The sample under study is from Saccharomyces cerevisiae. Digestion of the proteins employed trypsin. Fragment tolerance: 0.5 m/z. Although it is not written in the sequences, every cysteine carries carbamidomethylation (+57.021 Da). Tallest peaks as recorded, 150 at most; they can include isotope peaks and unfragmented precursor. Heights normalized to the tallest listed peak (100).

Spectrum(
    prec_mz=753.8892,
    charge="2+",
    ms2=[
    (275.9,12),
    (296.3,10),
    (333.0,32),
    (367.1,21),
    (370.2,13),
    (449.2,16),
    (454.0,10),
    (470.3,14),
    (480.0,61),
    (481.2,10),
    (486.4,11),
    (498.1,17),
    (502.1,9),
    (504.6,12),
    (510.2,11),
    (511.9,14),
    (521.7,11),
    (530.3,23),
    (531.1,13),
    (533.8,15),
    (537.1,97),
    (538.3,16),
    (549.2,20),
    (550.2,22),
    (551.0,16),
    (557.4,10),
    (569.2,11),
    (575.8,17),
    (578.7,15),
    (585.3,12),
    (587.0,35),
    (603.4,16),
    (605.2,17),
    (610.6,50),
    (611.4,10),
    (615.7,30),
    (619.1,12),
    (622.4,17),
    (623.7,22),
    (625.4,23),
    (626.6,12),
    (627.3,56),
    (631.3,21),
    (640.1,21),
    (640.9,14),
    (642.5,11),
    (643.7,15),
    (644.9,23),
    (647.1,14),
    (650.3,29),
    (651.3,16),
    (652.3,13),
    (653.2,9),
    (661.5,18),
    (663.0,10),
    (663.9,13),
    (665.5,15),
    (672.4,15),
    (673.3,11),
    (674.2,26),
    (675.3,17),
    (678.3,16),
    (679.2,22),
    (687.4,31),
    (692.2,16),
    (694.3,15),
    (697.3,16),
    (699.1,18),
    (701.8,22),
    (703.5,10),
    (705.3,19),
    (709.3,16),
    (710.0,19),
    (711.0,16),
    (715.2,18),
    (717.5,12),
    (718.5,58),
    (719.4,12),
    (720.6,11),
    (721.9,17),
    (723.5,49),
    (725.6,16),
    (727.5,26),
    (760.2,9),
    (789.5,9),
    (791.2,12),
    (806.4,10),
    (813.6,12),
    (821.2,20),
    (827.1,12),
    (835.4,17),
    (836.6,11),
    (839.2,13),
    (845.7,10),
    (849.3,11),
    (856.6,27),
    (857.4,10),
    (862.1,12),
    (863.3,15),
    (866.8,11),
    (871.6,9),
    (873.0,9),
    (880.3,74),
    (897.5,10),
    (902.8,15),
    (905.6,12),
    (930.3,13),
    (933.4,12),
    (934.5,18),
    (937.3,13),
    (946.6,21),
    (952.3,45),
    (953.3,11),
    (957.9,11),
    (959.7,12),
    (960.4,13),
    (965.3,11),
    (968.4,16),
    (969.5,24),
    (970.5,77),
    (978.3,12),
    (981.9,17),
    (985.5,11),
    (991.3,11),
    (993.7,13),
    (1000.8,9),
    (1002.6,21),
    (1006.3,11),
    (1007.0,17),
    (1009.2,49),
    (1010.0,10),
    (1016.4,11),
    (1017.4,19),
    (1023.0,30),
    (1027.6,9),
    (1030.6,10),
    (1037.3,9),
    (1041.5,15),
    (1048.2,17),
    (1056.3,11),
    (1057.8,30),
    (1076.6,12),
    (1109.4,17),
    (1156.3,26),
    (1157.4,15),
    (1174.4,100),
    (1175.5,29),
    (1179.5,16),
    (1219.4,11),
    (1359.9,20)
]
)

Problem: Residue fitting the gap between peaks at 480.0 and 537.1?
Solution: The two peaks differ by 57.1; this matches glycine (G), residue mass 57.0.

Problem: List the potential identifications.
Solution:
1) LTLAVEETIGFGQE	confident

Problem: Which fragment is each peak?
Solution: 333.0: y3, 480.0: y4, 537.1: y5, 880.3: y8, 1009.2: y9, 1179.5: y11, 627.3: b6, 970.5: b9, 1174.4: b11, 863.3: y8-NH3, 952.3: b9-H2O, 538.3: y5 iso1, 953.3: b9-H2O iso1, 1175.5: b11 iso1

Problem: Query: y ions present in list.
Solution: y3, y4, y5, y8, y9 and y11.

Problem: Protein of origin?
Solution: E3 ubiquitin-protein ligase RSP5 (RSP5, P39940), residues 796 to 809.